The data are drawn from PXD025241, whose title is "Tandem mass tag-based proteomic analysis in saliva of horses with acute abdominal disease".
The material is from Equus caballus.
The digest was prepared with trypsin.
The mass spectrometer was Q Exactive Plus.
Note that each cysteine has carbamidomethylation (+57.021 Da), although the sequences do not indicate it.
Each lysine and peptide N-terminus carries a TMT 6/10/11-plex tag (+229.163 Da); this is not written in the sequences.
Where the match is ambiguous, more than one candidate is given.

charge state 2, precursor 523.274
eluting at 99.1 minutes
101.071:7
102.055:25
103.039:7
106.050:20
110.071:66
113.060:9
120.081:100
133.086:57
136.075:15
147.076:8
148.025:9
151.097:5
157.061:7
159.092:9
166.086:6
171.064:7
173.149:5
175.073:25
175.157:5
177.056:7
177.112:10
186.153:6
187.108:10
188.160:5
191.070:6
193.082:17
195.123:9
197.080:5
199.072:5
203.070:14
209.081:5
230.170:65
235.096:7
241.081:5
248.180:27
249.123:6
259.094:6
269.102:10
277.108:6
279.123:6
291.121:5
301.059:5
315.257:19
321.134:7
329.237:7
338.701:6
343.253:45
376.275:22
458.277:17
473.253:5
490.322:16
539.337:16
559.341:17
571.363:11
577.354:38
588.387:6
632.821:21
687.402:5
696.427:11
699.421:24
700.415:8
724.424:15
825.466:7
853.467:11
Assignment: IFSFESS
Assignment confidence: firm
Elemental formula: C46[13C]4H73N8[15N]O15
Matched intensity: 44%
Bond coverage: 6 of 6
Protein: VWFD domain-containing protein (F6WJD5)
Location: 66-72
Taxon: Equus caballus
Measured neutral mass: 1044.533 Da
Order not shown by the fragments: none
Fragment ions: 106.050 -> y1, 193.082 -> y2, 343.253 -> b1, 490.322 -> b2, 577.354 -> b3, 724.424 -> b4, 853.467 -> b5, 175.073 -> y2-H2O, 559.341 -> b3-H2O, 315.257 -> a1, 696.427 -> a4, 825.466 -> a5, 102.055 -> imm(E), 120.081 -> imm(F), 230.170 -> whole tag